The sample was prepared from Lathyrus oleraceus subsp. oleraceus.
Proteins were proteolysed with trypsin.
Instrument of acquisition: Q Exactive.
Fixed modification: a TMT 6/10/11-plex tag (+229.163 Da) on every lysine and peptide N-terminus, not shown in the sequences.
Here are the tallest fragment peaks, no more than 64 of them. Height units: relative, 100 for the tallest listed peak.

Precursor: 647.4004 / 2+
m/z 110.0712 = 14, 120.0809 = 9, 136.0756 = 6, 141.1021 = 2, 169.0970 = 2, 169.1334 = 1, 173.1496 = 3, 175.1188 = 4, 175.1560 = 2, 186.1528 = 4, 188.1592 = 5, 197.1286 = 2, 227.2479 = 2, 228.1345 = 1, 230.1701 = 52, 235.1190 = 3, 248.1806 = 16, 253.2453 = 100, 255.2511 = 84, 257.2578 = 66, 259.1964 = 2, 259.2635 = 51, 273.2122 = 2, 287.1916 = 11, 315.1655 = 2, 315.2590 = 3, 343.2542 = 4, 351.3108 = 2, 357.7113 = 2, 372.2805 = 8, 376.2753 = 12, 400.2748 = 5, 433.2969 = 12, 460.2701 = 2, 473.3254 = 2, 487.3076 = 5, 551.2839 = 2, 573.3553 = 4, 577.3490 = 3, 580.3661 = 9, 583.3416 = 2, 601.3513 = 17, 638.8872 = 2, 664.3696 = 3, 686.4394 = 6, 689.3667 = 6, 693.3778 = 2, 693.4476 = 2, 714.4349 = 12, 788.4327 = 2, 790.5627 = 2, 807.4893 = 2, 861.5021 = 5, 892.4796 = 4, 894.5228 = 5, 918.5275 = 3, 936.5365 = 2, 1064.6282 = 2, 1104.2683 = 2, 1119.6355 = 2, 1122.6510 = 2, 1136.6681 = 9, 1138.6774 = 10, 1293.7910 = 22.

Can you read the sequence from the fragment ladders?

The precursor ion (m/z 647.4004, charge 2+) has a neutral mass of 1292.786 Da.

From the C-terminus, the y series, with water plus one proton (19.018) as its origin:
y1 376.2753: +357.2575 = K(+229.16)
y2 433.2969: +57.0216 = G
y3 580.3661: +147.0692 = F
y4 693.4476: +113.0815 = L/I
y5 807.4893: +114.0417 = N
y6 894.5228: +87.0335 = S
Last y ion to whole peptide (MH+): 399.27 = maybe A + V, or G + L/I, after taking off the terminal +229.16; order not shown

b ladder as read from the N-terminus, with a proton (1.007) as the base:
b1 287.1916: +286.1843 = G with the terminal +229.16
b2 400.2748: +113.0832 = L/I
b3 487.3076: +87.0328 = S
b4 601.3513: +114.0437 = N
b5 714.4349: +113.0836 = L/I
b6 861.5021: +147.0672 = F
b7 918.5275: +57.0254 = G
Last b -> MH+ - H2O (whole peptide): 357.26 = K(+229.16)

It matches GISNLFGK, which is 1292.786 Da by calculation. Note that the steps do not separate L from I.

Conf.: high, 99%
Peak annotations:
m/z 376.2753: y1
m/z 433.2969: y2
m/z 580.3661: y3
m/z 693.4476: y4
m/z 807.4893: y5
m/z 894.5228: y6
m/z 287.1916: b1
m/z 400.2748: b2
m/z 487.3076: b3
m/z 601.3513: b4
m/z 714.4349: b5
m/z 861.5021: b6
m/z 918.5275: b7
m/z 583.3416: b4-H2O
m/z 259.1964: a1
m/z 372.2805: a2
m/z 573.3553: a4
m/z 686.4394: a5
m/z 638.8872: parent-NH3(2+)
m/z 1293.7910: parent
m/z 120.0809: imm. F
m/z 230.1701: intact tag